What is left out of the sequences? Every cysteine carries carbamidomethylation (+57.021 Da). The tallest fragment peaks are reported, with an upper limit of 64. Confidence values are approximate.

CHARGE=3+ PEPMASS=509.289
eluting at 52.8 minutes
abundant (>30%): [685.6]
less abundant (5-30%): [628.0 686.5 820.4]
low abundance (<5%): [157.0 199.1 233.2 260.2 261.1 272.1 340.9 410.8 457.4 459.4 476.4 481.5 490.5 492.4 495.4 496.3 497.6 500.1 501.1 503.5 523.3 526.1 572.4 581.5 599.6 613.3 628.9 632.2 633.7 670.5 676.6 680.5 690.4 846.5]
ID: GVDGFRVDVAHLLK [99%]
PTMs: none | Chemical formula: C69H112N20O19 | Calculated mass: 1524.8413 Da | Explained intensity: 69% | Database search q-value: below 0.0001 | Observed mass: 1524.845 Da
Matched peaks: {"680.5": "y6", "340.9": "y6^2", "526.1": "y9^2", "599.6": "y10^2", "628.0": "y11^2", "685.6": "y12^2", "272.1": "b3", "846.5": "b8", "690.4": "b13^2", "676.6": "y12-H2O^2", "503.5": "parent-H2O^3"}

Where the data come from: The specimen is from Cutibacterium granulosum DSM 20700. Peptides were produced with trypsin as the protease. Spectra were acquired by CID fragmentation; the instrument was Orbitrap Fusion Lumos. MS2 resolution: low (0.5 m/z tolerance).